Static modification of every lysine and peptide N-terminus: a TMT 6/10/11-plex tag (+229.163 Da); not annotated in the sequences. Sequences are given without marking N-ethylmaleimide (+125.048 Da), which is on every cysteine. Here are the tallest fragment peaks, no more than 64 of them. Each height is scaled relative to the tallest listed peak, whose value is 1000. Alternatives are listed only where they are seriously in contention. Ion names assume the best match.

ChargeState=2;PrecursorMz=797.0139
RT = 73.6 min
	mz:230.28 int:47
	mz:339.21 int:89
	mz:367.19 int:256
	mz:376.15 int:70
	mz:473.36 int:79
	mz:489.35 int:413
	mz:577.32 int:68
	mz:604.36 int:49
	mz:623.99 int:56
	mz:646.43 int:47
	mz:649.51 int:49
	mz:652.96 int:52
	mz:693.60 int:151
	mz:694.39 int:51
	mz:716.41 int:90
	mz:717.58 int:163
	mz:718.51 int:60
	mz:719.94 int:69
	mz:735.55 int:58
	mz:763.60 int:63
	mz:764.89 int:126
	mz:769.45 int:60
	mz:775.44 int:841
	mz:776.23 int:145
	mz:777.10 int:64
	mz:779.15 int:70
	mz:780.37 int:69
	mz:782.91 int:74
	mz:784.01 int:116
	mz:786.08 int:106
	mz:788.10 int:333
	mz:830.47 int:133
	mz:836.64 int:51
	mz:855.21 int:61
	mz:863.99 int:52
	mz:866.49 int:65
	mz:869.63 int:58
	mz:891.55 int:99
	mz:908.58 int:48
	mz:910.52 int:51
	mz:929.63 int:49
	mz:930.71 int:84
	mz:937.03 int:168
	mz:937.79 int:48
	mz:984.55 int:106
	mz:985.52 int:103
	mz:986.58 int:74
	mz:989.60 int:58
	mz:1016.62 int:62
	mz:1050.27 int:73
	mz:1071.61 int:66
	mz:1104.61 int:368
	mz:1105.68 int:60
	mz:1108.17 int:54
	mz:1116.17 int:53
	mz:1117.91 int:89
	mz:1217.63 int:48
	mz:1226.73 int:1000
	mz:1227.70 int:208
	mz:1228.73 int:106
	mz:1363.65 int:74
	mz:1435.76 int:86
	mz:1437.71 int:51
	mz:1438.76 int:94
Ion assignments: 339.21 [a1]; 367.19 [b1]; 376.15 [y1]; 489.35 [y2]; 577.32 [b3]; 604.36 [y3]; 646.43 [b4-H2O]; 717.58 [y4]; 718.51 [y4 isotope]; 788.10 [parent-H2O++]; 830.47 [y5]; 929.63 [y6]; 989.60 [b7]; 1016.62 [y7]; 1104.61 [b8]; 1105.68 [b8 isotope]; 1217.63 [b9]; 1226.73 [y9]; 1227.70 [y9 isotope]
Call: HPLSVLLDLK
Probability correct: 99%
Formula: C69[13C]8H131N15[15N]2O18; Theoretical neutral mass: 1592.0067 Da; Mass error: +4.1 ppm; Backbone bonds with an ion: 8 of 9; From protein: THO complex subunit 5 homolog (Thoc5, Q8BKT7); Position in protein: 344-353; Taxon: Mus musculus

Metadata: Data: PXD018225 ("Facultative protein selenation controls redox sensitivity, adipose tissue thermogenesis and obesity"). The sample analysed here came from Mus musculus. The enzyme used for digestion was trypsin. Which instrument and fragmentation? LTQ Orbitrap Velos and CID. The fragment scans are low resolution (about ±0.5 m/z).